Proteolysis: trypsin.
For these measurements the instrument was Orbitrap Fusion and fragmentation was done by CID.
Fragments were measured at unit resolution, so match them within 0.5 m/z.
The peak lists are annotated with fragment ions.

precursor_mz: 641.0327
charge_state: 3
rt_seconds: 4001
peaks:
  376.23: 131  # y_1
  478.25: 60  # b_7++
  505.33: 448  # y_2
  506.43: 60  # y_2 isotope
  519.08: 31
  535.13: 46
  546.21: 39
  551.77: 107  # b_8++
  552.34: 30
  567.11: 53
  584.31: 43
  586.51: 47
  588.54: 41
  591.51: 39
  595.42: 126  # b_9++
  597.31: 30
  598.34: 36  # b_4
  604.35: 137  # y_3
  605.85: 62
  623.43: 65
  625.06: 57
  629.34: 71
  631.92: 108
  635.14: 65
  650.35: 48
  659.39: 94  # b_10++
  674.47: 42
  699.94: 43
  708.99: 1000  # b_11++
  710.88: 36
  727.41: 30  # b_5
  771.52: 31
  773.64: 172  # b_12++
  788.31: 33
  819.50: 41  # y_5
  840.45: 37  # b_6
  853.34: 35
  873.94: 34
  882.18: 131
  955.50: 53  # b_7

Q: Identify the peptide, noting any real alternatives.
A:
1) [TMT6plex]-ATPVELDFSQVEK[TMT6plex] (99%)

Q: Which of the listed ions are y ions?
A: y1, y2, y3 and y5.